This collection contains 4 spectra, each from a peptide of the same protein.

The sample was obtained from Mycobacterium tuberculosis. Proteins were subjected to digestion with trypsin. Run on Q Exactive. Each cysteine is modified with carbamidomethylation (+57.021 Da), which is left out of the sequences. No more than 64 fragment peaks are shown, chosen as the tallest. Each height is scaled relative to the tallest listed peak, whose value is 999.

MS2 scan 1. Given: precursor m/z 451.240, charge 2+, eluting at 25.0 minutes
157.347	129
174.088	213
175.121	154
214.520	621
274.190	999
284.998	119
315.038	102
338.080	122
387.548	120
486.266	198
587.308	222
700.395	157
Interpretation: NSLTPDVR
Match confidence: high, 99%
Peak assignments: 274.190 = y2 | 587.308 = y5 | 174.088 = a2 | 486.266 = y4 | 700.395 = y6 | 175.121 = y1

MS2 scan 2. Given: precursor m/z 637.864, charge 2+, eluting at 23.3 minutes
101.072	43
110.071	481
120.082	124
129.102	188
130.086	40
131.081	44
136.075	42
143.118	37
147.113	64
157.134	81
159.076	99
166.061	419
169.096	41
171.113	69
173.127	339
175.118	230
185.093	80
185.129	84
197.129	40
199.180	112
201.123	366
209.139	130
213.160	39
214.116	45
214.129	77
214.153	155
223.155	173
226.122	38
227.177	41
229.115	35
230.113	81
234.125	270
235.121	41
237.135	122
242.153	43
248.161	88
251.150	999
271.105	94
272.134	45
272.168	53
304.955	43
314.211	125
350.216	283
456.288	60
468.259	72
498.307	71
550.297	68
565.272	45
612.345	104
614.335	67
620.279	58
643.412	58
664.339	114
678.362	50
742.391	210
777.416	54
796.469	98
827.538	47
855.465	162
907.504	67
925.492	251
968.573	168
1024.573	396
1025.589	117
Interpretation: IHVEALGGHLTK
Match confidence: high, 99%
Peak assignments: 251.150 = b2 | 110.071 = imm H | 1024.573 = y10 | 350.216 = b3 | 925.492 = y9 | 129.102 = y1-H2O | 223.155 = a2 | 612.345 = y6 | 796.469 = y8 | 248.161 = y2 | 498.307 = y4 | 550.297 = b5 | 907.504 = y9-H2O | 147.113 = y1 | 777.416 = b8 | 130.086 = y1-NH3

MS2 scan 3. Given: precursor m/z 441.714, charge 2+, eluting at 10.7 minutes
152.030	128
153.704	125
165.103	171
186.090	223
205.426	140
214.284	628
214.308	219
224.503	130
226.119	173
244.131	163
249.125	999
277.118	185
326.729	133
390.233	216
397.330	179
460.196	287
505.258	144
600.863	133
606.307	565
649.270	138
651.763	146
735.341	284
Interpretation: FETDKDK
Match confidence: high, 99%
Peak assignments: 249.125 = a2 | 606.307 = y5 | 735.341 = y6 | 390.233 = y3 | 277.118 = b2 | 244.131 = y2-H2O | 505.258 = y4

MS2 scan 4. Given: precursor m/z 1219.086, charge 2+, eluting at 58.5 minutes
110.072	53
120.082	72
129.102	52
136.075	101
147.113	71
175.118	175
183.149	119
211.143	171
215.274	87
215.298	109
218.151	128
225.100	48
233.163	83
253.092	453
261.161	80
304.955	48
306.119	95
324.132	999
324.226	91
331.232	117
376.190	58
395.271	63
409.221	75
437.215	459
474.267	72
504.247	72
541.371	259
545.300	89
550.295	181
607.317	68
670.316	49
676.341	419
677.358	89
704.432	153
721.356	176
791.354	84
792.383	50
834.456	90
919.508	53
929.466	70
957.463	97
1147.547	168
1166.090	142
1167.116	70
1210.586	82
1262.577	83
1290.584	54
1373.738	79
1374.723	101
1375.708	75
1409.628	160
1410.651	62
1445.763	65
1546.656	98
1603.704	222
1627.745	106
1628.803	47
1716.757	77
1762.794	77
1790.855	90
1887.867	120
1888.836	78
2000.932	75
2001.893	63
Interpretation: DHAILGNIGHFDNEIDMAGLER
Match confidence: high, 99%
Peak assignments: 324.132 = b3 | 437.215 = b4 | 253.092 = b2 | 676.341 = y6 | 1603.704 = y14 | 550.295 = b5 | 721.356 = b7 | 175.118 = y1 | 1147.547 = y10 | 1409.628 = y12 | 1887.867 = y17 | 306.119 = b3-H2O | 834.456 = b8 | 545.300 = y5 | 1262.577 = y11 | 1210.586 = prec-NH3(2+) | 2000.932 = y18 | 120.082 = imm F | 474.267 = y4 | 607.317 = b6 | 110.072 = imm H | 225.100 = a2 | 1628.803 = b15-H2O

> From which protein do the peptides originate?
Adenosylhomocysteinase (ahcY, P9WGV3).

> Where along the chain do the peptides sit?
NSLTPDVR (9-16), FETDKDK (198-204), DHAILGNIGHFDNEIDMAGLER (354-375), IHVEALGGHLTK (460-471).

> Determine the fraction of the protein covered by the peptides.
The coverage comes to 49 of 495 residues, or 10%.